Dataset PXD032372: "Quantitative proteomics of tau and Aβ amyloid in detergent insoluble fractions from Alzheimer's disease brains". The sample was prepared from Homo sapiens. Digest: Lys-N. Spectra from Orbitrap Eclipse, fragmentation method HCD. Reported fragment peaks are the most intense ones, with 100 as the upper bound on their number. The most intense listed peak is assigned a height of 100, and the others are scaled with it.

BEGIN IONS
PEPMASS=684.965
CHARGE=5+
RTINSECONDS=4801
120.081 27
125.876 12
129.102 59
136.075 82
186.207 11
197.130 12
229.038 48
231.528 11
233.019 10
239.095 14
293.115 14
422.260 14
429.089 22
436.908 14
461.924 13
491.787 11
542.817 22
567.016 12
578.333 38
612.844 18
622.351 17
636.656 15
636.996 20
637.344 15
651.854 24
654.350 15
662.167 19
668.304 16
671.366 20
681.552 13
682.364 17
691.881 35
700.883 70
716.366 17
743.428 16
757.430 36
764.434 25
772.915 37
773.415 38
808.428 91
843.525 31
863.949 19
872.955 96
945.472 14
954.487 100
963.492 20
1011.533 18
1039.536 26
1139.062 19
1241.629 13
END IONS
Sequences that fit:
* KGLFRAAVPSGASTGIYEALE[-18.0106]LRDGDKQRYLG (15%)
* KGLFRAAVPSGASTGIYEALELRD[-18.0106]GDKQRYLG (10%)
* KGLFRAAVPSGASTGIYEALELRDGD[-18.0106]KQRYLG (10%)
Peak annotations under the best match:
120.081 immonium F
136.075 immonium Y
197.130 int VP
293.115 int YE
422.260 b8^2
542.817 b11^2
578.333 b12^2
612.844 b13-H2O^2
636.656 y16^3
636.996 y16^3 M+1
651.854 y11-H2O^2
681.552 precursor-NH3^5
691.881 b15-H2O^2
700.883 b15^2
716.366 y12^2
757.430 b16^2
764.434 y6
772.915 y13^2
773.415 y13^2 M+1
808.428 y14^2
843.525 b8
863.949 y15-H2O^2
872.955 y15^2
945.472 y16-H2O^2
954.487 y16^2
1039.536 y18^2